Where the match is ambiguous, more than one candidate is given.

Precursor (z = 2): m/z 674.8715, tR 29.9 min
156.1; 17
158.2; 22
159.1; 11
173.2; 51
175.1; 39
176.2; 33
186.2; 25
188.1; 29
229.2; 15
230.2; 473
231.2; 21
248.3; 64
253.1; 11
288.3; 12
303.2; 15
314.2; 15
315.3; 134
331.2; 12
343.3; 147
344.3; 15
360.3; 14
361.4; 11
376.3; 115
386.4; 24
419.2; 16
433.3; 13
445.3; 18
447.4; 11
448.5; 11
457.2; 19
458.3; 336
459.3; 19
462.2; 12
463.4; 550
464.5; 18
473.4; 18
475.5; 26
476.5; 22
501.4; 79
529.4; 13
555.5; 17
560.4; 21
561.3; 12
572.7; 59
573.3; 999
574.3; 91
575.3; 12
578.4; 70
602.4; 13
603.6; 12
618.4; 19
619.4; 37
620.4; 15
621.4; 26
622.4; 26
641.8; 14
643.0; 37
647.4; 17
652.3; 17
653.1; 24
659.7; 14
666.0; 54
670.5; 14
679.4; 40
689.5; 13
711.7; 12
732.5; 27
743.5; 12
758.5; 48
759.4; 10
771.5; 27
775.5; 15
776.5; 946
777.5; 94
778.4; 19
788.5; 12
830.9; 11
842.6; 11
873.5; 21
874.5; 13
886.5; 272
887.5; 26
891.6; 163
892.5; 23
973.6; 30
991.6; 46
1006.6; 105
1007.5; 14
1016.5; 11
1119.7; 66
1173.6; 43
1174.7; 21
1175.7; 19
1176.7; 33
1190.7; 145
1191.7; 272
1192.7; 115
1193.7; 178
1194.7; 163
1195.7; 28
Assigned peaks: y1 (376.3); y2 (463.4); y3 (578.4); y4 (679.4); y5 (776.5); y6 (891.6); y7 (1006.6); b1 (343.3); b2 (458.3); b3 (573.3); b5 (771.5); b6 (886.5); b7 (973.6); y3-H2O (560.4); y5-H2O (758.5); y6-H2O (873.5); a1 (315.3); parent-H2O(2+) (666.0); b2 iso1 (459.3); y2 iso1 (464.5); b3 iso1 (574.3); y5 iso1 (777.5); b6 iso1 (887.5); y6 iso1 (892.5); y7 iso1 (1007.5)
Rank 1: [+229.1629]-IDDPTDSK[+229.1629]
Probability: 99%
Modifications: a TMT 6/10/11-plex tag on the N-terminus and a TMT 6/10/11-plex tag on K8
Calculated mass: 1347.7288 Da
Bonds covered: 7 of 7
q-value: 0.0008
Neutral mass: 1347.728 Da

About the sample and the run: The specimen is from Homo sapiens. Proteolytic enzyme: trypsin. Acquisition details: instrument Orbitrap Fusion, fragmentation HCD. Expect fragment mass errors of up to 0.5 m/z.